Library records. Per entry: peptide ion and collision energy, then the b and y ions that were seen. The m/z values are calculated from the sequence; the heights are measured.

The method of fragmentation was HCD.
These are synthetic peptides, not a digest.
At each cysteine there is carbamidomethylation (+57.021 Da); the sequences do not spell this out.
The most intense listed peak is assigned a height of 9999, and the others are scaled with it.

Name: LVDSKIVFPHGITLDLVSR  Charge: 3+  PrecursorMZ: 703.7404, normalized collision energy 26
213.160[300] (b2)
328.187[200] (b3)
474.303[100] (y4)
543.314[200] (b5)
555.817[200] (y10++)
568.827[400] (b10++)
589.330[100] (y5)
597.338[400] (b11++)
604.343[400] (y11++)
653.880[300] (b12++)
656.398[100] (b6)
677.878[400] (y12++)
702.414[100] (y6)
704.403[9999] (b13++)
727.412[300] (y13++)
755.466[200] (b7)
783.954[500] (y14++)
803.462[400] (y7)
848.001[200] (y15++)
891.517[300] (y16++)
902.535[200] (b8)
916.546[100] (y8)
949.031[1000] (y17++)
973.568[500] (y9)
1207.679[100] (y11)

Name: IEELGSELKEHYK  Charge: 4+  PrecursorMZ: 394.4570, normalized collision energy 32
147.113[4799] (y1)
243.134[5600] (b2)
310.176[4599] (y2)
345.182[500] (y8+++)
352.690[900] (y5++)
364.189[200] (y9+++)
372.177[2600] (b3)
409.232[2500] (y6++)
447.235[2600] (y3)
473.753[900] (y7++)
485.261[300] (b4)
500.271[400] (b9++)
517.269[2800] (y8++)
545.780[9999] (y9++)
576.278[3501] (y4)
602.322[2600] (y10++)
704.373[4199] (y5)
817.457[3100] (y6)
946.499[900] (y7)
1033.531[300] (y8)
1090.553[600] (y9)

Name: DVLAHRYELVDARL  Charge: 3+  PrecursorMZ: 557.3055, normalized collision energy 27
132.102[400] (y1)
215.103[3798] (b2)
328.187[1600] (b3)
346.696[200] (b6++)
359.240[4499] (y3)
399.224[200] (b4)
428.227[300] (b7++)
474.267[900] (y4)
492.749[1300] (b8++)
536.283[200] (b5)
549.291[1300] (b9++)
567.817[1200] (y9++)
573.336[900] (y5)
598.825[500] (b10++)
636.346[4899] (y10++)
656.338[1999] (b11++)
671.865[9999] (y11++)
686.420[700] (y6)
728.407[9901] (y12++)
815.462[300] (y7)
855.447[200] (b7)
978.525[300] (y8)
984.490[700] (b8)
1097.574[600] (b9)

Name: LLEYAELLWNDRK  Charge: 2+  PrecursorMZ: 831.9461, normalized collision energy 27
227.175[400] (b2)
303.214[200] (y2)
356.218[500] (b3)
532.284[200] (y4)
718.363[600] (y5)
718.862[300] (y11++)
719.361[700] (b6)
775.404[200] (y12++)
831.447[8998] (y6)
832.445[9999] (b7)
944.531[400] (y7)
945.529[200] (b8)
1073.574[300] (y8)
1144.611[600] (y9)
1307.674[300] (y10)

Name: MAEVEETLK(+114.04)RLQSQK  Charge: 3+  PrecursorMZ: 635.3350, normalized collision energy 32
147.113[1600] (y1)
203.085[4299] (b2)
275.171[300] (y2)
332.127[2900] (b3)
362.203[1899] (y3)
490.262[700] (y4)
501.296[200] (y7++)
557.838[300] (y8++)
603.346[600] (y5)
608.362[1999] (y9++)
672.883[3200] (y10++)
737.405[8398] (y11++)
759.447[1100] (y6)
786.939[7699] (y12++)
851.460[9501] (y13++)
886.979[9999] (y14++)
1001.585[1200] (y7)
1114.669[600] (y8)
1215.717[700] (y9)
1344.759[500] (y10)
1473.802[400] (y11)

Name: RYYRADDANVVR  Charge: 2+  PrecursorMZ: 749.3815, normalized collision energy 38
175.119[8822] (y1)
274.187[941] (y2)
320.172[823] (b2)
373.256[588] (y3)
413.204[1765] (b6++)
470.717[2942] (b7++)
483.235[588] (b3)
487.299[471] (y4)
506.236[353] (b8++)
558.336[9999] (y5)
563.257[2588] (b9++)
589.799[706] (y10++)
612.791[1177] (b10++)
639.336[471] (b4)
662.326[1529] (b11++)
671.331[3410] (y11++)
673.363[5766] (y6)
710.373[1294] (b5)
788.390[941] (y7)
825.400[2235] (b6)
859.427[1999] (y8)
940.427[1059] (b7)
1011.464[235] (b8)
1125.507[235] (b9)
1178.591[118] (y10)
1224.576[235] (b10)
1323.644[471] (b11)
1341.655[353] (y11)